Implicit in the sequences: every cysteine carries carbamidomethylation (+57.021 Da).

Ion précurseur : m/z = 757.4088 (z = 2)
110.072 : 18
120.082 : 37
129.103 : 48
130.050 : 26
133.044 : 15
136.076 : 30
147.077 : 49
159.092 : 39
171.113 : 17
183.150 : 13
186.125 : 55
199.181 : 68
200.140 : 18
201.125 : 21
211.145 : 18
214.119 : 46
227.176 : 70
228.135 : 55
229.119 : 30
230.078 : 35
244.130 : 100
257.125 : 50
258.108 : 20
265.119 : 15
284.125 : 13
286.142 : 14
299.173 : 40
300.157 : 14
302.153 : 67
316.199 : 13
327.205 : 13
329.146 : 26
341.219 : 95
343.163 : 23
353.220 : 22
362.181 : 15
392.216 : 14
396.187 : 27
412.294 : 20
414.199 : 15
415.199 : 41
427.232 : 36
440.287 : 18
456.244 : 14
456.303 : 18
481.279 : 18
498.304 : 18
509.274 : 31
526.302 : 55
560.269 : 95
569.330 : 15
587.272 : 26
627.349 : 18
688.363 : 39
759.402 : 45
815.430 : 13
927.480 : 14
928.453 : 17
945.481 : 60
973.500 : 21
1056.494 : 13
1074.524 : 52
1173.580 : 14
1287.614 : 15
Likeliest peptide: ILNVEWAKPSTQQ
Probability: 99%
Other possibilities: none
Modifications: none
Mass error: +6.2 ppm
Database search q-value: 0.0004
Protein match: Eukaryotic translation initiation factor 3 subunit G (v1g171563, A7SKE9)
Position in protein: 282-294
Residues the ladder does not order: S10-Q12
Assigned peaks:
110.072 : 18 n/a
120.082 : 37 n/a
129.103 : 48 n/a
130.050 : 26 y1-NH3
133.044 : 15 n/a
136.076 : 30 n/a
147.077 : 49 y1
159.092 : 39 W immonium
171.113 : 17 n/a
183.150 : 13 n/a
186.125 : 55 internal NV-CO
199.181 : 68 a2
200.140 : 18 internal AK
201.125 : 21 internal VE-CO
211.145 : 18 n/a
214.119 : 46 internal NV
227.176 : 70 b2
228.135 : 55 internal LN
229.119 : 30 internal VE
230.078 : 35 n/a
244.130 : 100 n/a
257.125 : 50 y2-H2O
258.108 : 20 y2-NH3
265.119 : 15 n/a
284.125 : 13 n/a
286.142 : 14 internal PST
299.173 : 40 n/a
300.157 : 14 n/a
302.153 : 67 n/a
316.199 : 13 n/a
327.205 : 13 internal LNV
329.146 : 26 n/a
341.219 : 95 b3
343.163 : 23 internal NVE
353.220 : 22 n/a
362.181 : 15 n/a
392.216 : 14 n/a
396.187 : 27 n/a
412.294 : 20 a4
414.199 : 15 internal PSTQ
415.199 : 41 internal VEW
427.232 : 36 n/a
440.287 : 18 b4
456.244 : 14 internal LNVE
456.303 : 18 n/a
481.279 : 18 n/a
498.304 : 18 n/a
509.274 : 31 n/a
526.302 : 55 b9^2
560.269 : 95 y5
569.330 : 15 b5
587.272 : 26 n/a
627.349 : 18 n/a
688.363 : 39 y6
759.402 : 45 y7
815.430 : 13 n/a
927.480 : 14 n/a
928.453 : 17 y8-NH3
945.481 : 60 y8
973.500 : 21 n/a
1056.494 : 13 n/a
1074.524 : 52 y9
1173.580 : 14 n/a
1287.614 : 15 n/a

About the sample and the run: Sample origin: Nematostella vectensis. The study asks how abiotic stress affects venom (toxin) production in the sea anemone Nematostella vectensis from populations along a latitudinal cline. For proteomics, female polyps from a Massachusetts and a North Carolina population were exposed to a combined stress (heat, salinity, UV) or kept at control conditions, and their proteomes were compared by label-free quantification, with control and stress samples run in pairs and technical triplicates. Experimental condition: material: whole polyps (3 females pooled); strain: North Carolina population; treatment: control (20 °C, normal conditions). The proteins had been digested by trypsin. Instrument: Q Exactive (fragmentation by HCD).